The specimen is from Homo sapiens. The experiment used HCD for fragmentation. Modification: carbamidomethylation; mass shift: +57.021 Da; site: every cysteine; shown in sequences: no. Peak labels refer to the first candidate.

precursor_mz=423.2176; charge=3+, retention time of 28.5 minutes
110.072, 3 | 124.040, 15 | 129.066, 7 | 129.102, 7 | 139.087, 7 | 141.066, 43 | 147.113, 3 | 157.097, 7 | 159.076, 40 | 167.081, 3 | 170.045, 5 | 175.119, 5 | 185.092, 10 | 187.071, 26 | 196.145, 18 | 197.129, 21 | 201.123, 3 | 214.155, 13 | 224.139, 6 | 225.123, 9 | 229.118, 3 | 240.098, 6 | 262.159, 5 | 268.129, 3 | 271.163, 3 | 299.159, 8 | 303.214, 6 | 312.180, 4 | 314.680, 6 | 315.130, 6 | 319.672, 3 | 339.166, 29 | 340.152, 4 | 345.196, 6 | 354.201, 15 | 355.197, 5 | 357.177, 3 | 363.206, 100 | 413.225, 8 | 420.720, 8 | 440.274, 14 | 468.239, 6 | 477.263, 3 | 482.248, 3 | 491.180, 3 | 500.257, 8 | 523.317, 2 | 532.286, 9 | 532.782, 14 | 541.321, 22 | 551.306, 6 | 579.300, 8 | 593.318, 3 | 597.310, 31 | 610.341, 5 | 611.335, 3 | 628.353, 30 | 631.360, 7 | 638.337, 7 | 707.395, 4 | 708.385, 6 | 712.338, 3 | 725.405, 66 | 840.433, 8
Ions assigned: 147.113 y1+ +K, 303.214 y2+ +R, 440.274 y3+ +H, 541.321 y4+ +T, 271.163 y4++, 628.353 y5+ +S, 314.680 y5++, 725.405 y6+ +P, 363.206 y6++, 840.433 y7+ +D, 420.720 y7++, 477.263 y8++ +I, 187.071 b2+ +GE, 315.130 b3+ +Q, 129.102 y1-H2O+, 262.159 y4-H2O++, 610.341 y5-H2O+, 707.395 y6-H2O+, 708.385 y6-NH3+, 354.201 y6-H2O++, 532.286 y9-H2O++, 532.782 y9-NH3++, 159.076 a2+, 157.097 internal PS-CO, 167.081 internal PS-H2O, 185.092 internal PS, 201.123 internal ID-CO, 229.118 internal ID, 357.177 internal QID, 482.248 internal STHR, 579.300 internal PSTHR, 110.072 imm(H)
Best hit: GEQIDPSTHRK, 99%
Formula: C52H86N18O19; Calculated mass: 1266.6317 Da; Precursor error: -0.5 ppm; Share of listed intensity explained: 60%; Source protein: Protein canopy homolog 2 (CNPY2, Q9Y2B0); Protein positions: 93-103; Taxon: Homo sapiens; Order not shown by the fragments: G1-E2